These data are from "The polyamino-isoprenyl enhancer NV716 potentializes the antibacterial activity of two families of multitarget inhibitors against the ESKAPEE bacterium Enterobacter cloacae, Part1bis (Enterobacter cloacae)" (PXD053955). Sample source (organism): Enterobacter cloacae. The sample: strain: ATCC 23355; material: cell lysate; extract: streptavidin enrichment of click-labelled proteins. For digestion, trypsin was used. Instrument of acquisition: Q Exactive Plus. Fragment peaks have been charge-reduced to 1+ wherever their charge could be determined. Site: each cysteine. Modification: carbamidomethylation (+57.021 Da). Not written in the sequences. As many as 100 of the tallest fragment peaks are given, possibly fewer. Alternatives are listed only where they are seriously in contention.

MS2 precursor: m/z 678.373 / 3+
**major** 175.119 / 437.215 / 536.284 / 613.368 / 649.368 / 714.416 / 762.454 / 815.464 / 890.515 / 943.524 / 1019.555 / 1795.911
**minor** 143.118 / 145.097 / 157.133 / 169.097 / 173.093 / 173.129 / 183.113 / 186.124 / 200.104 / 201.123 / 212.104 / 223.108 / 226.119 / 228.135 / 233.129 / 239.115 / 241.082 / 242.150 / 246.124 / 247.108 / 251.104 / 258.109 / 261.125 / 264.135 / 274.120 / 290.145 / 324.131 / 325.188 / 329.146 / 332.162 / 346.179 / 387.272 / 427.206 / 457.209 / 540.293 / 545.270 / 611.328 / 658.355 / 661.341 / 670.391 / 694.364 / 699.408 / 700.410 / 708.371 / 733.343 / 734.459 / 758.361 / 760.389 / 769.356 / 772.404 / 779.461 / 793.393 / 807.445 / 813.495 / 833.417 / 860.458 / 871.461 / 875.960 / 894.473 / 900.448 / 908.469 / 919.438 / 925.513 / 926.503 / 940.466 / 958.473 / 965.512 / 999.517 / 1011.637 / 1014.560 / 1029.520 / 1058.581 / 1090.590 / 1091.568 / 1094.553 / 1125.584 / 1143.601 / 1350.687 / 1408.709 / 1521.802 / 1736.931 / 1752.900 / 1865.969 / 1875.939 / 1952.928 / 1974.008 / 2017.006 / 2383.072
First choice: DAHLVLLQEAQTTPELVR (prob. 0.99)
Mods: none | Calculated monoisotopic mass: 2032.0953 Da | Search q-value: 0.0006 | Neutral mass: 2032.097 Da
Annotation: y1 = 175.119, int AQ = 200.104, int LQ = 242.150, int QE = 258.109, b3 = 324.131, b6 2+ = 325.188, int QEA = 329.146, y3 = 387.272, b4 = 437.215, b5 = 536.284, y5 = 613.368, b6 = 649.368, y6 = 714.416, a7 = 734.459, b7 = 762.454, y7 = 815.464, b16-H2O 2+ = 871.461, b8 = 890.515, y8-H2O = 925.513, y8-NH3 = 926.503, y8 = 943.524, y9 = 1014.560, b9 = 1019.555, b10 = 1090.590, y10-H2O = 1125.584, y10 = 1143.601